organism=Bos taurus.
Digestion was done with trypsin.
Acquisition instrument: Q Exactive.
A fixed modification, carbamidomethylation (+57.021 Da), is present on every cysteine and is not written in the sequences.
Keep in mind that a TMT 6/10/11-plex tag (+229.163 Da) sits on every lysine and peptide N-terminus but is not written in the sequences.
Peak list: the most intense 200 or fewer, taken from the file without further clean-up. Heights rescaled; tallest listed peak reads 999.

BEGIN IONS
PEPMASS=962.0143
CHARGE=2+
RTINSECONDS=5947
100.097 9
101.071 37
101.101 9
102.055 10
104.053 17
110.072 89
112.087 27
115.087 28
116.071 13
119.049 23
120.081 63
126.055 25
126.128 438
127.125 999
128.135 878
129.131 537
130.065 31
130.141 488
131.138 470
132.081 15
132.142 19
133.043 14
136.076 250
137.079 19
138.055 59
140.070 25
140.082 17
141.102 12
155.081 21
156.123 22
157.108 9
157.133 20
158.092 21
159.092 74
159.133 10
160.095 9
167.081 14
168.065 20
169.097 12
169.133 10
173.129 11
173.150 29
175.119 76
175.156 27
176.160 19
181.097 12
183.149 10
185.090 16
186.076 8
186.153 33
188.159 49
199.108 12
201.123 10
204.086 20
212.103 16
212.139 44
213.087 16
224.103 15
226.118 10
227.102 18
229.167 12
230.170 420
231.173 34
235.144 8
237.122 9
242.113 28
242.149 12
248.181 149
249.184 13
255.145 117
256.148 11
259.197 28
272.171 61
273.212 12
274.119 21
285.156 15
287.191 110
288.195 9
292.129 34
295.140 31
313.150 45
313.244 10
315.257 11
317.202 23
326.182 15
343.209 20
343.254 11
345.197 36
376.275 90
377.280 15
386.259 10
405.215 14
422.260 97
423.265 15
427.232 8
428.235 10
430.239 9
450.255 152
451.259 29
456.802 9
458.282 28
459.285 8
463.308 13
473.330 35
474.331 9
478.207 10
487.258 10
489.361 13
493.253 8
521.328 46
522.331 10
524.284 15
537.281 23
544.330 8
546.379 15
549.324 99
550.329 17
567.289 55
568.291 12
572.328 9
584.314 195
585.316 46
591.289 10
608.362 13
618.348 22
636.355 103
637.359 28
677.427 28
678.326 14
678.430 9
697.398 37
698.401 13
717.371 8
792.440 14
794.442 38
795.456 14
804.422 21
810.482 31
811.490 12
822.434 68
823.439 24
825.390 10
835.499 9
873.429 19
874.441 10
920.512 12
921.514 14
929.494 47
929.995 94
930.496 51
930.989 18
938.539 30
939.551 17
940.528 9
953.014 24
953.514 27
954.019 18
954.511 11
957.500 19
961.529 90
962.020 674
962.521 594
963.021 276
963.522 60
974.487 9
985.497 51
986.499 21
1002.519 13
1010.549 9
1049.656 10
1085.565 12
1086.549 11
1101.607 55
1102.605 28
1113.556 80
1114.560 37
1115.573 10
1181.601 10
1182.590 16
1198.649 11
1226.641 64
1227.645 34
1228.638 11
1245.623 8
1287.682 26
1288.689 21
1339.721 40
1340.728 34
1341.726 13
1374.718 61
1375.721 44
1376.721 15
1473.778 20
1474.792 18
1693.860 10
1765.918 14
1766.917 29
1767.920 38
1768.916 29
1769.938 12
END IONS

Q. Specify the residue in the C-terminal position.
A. The residue is arginine (R).

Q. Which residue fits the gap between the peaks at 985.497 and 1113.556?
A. A difference of 128.059 is observed; it matches glutamine (Q), residue mass 128.059.

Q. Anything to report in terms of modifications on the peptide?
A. No, there is none to report.

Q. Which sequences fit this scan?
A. GYVSWYQLIPGSAPR [firm]

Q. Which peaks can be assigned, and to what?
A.
mz,ion
101.071,immonium Q
112.087,immonium R-NH3
126.128,reporter
127.125,reporter
128.135,reporter
129.131,reporter
130.141,reporter
131.138,reporter
132.142,reporter 13C
136.076,immonium Y
137.079,immonium Y 13C
141.102,int(AP-CO)
155.081,int(PG)
157.108,y1-H2O
158.092,y1-NH3
159.092,immonium W
160.095,immonium W 13C
169.097,int(AP)
175.119,y1
224.103,int(PGS-H2O)
230.170,cleaved tag
231.173,cleaved tag 13C
242.113,int(PGS)
242.149,int(QL)
255.145,y2-NH3
256.148,y2-NH3 13C
259.197,a1
272.171,y2
274.119,int(SW)
287.191,b1
288.195,b1 13C
292.129,int(YQ)
313.150,int(PGSA)
326.182,y3-NH3
343.209,y3
405.215,int(YQL)
422.260,a2
423.265,a2 13C
430.239,y4
450.255,b2
451.259,b2 13C
478.207,int(WYQ)
487.258,y5
521.328,a3
522.331,a3 13C
549.324,b3
550.329,b3 13C
567.289,y6-NH3
568.291,y6-NH3 13C
584.314,y6
585.316,y6 13C
591.289,int(WYQL)
608.362,a4
618.348,b4-H2O
636.355,b4
637.359,b4 13C
697.398,y7
698.401,y7 13C
794.442,a5
804.422,b5-H2O
810.482,y8
811.490,y8 13C
822.434,b5
823.439,b5 13C
921.514,y9-NH3
938.539,y9
953.014,precursor-H2O++
953.514,precursor-H2O++ 13C
954.019,precursor-H2O++ 13C2
957.500,a6
962.020,precursor++
962.521,precursor++ 13C
963.021,precursor++ 13C2
963.522,precursor++ 13C3
985.497,b6
986.499,b6 13C
1085.565,a7
1101.607,y10
1102.605,y10 13C
1113.556,b7
1114.560,b7 13C
1115.573,b7 13C2
1198.649,a8
1226.641,b8
1227.645,b8 13C
1228.638,b8 13C2
1287.682,y11
1288.689,y11 13C
1339.721,b9
1340.728,b9 13C
1341.726,b9 13C2
1374.718,y12
1375.721,y12 13C
1376.721,y12 13C2
1473.778,y13
1474.792,y13 13C

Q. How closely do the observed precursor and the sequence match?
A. The expected m/z is 962.0199, making the error -5.9 ppm.